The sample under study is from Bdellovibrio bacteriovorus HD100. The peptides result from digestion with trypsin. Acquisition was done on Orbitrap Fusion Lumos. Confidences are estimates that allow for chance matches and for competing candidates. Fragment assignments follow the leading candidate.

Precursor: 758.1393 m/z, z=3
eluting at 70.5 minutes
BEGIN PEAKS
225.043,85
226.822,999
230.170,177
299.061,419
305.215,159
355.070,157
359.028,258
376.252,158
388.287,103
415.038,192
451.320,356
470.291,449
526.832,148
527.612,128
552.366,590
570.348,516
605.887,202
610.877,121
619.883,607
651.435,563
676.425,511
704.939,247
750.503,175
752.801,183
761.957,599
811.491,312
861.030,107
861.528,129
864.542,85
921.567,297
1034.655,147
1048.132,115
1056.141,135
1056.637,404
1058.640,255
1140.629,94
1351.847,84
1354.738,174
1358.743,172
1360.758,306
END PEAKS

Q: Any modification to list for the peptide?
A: Yes. Reportable: a TMTpro tag on the N-terminus, a TMTpro tag on K2 and a TMTpro tag on K13.

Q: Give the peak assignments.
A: 451.32 [y1 +K[+304.2071]], 552.37 [y2 +T], 651.44 [y3 +V], 750.50 [y4 +V], 864.54 [y5 +N], 921.57 [y6 +G], 1034.66 [y7 +I], 610.88 [y9++ +SV], 470.29 [b3++ +[+304.2071]-SK[+304.2071]D], 526.83 [b4++ +L], 570.35 [b5++ +S], 619.88 [b6++ +V], 1351.85 [b7 +I], 676.43 [b7++], 704.94 [b8++ +G], 761.96 [b9++ +N], 811.49 [b10++ +V], 861.03 [b11++ +V], 305.22 [tag ion], 861.53 [b11++ 13C]

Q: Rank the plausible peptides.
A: [+304.2071]-SK[+304.2071]DLSVIGNVVTK[+304.2071], probability 0.99